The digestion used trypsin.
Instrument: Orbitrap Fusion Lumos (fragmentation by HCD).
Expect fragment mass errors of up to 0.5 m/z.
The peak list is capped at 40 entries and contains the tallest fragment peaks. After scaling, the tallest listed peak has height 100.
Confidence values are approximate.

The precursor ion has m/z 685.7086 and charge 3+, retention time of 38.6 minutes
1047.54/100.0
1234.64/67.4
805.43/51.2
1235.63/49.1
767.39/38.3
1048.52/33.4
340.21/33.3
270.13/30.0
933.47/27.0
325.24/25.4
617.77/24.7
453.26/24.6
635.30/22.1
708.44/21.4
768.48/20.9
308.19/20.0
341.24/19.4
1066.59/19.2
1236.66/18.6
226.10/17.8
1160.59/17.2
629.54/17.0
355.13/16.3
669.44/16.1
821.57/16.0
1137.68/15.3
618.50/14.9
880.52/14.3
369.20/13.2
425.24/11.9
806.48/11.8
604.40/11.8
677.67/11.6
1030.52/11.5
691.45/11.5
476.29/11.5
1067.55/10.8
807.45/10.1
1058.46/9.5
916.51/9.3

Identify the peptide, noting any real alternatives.
* LGVVPQNIPAGEIYQSLEK	99%

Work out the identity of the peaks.
270.13	b3
369.20	b4
476.29	y4
604.40	y5
617.77	y11^2+
691.45	b7-NH3
708.44	b7
767.39	y6
768.48	y6 isotope
821.57	b8
880.52	y7
1066.59	y9
1067.55	y9 isotope
1137.68	y10
1234.64	y11
1235.63	y11 isotope

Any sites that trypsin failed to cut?
It has none.

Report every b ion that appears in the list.
b3, b4, b7 and b8.

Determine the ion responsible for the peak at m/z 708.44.
m/z 708.44 = b7; the first 7 residues (LGVVPQN), charge 1+.